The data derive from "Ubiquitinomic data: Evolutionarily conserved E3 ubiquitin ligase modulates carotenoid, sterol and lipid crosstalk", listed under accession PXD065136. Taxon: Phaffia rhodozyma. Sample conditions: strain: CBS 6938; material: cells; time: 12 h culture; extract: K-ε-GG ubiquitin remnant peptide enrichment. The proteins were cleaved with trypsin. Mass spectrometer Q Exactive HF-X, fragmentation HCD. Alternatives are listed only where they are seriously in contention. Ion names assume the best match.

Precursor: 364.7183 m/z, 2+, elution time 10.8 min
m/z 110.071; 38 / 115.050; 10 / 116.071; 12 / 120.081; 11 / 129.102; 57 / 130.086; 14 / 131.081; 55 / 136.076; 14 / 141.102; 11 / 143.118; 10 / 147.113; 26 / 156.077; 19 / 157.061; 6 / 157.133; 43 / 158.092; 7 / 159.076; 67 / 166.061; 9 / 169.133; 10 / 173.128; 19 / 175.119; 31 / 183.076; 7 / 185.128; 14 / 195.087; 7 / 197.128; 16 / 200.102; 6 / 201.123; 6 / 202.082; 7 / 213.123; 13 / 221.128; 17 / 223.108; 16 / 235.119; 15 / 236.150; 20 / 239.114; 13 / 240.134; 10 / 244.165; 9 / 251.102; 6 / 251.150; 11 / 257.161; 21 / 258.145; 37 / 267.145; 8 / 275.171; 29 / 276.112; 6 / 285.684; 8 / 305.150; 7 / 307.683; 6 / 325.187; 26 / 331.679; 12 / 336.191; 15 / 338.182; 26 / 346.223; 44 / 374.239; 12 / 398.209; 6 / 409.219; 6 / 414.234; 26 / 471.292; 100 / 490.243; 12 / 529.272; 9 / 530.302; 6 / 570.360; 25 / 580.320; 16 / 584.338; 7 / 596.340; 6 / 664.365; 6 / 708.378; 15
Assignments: y1 (147.113) | y2 (275.171) | y3 (374.239) | y4 (471.292) | y4 2+ (236.150) | y5 (570.360) | y5 2+ (285.684) | b2 (159.076) | b3 (258.145) | y1-H2O (129.102) | y1-NH3 (130.086) | y2-H2O (257.161) | b3-H2O (240.134) | a2 (131.081) | PVQ internal (325.187)
Sequences that fit:
1) SAVPVQK: strong, 95%
Modifications: none
Calculated mass: 727.4228 Da
From protein: Thiamine biosynthetic bifunctional enzyme (A0A0F7SUP9)
Position in protein: 299-305
Species: Phaffia rhodozyma
Observed mass: 727.422 Da
Order not shown by the fragments: S1-A2